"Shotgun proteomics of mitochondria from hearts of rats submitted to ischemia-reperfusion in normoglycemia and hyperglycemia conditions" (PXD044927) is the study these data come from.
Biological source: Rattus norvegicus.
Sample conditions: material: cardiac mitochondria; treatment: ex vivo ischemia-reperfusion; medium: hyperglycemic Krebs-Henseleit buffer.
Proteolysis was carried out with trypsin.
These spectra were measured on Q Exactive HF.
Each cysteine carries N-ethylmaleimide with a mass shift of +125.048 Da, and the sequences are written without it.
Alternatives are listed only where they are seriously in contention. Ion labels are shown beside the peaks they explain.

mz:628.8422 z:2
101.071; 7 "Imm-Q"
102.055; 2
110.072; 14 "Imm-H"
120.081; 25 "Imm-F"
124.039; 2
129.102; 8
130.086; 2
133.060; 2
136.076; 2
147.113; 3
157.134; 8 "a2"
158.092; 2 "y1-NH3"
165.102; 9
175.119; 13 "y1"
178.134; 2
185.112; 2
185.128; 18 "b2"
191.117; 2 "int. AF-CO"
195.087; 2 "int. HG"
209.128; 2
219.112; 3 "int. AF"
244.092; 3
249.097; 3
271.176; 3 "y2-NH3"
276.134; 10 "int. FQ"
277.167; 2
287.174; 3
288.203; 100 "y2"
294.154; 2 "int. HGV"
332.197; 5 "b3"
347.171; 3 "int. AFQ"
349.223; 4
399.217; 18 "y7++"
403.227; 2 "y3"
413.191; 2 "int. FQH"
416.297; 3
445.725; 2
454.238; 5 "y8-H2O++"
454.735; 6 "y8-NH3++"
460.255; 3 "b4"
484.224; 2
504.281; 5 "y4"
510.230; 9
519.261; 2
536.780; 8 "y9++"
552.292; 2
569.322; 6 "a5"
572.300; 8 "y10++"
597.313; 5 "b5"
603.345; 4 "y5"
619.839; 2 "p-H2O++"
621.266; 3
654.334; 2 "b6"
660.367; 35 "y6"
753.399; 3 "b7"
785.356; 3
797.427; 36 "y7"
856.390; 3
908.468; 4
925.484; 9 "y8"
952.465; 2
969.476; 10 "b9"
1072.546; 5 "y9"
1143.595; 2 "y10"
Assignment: IAFQHGVTDLR (0.99)
Mods: none; Chemical formula: C56H89N17O16; Calculated monoisotopic mass: 1255.6673 Da; Intensity explained: 82%; Bonds covered: 10 of 10; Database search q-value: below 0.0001; From protein: Myosin-binding protein C, cardiac-type (Mybpc3, P56741); Protein's organism: Rattus norvegicus; Order not fixed by the main ion series: none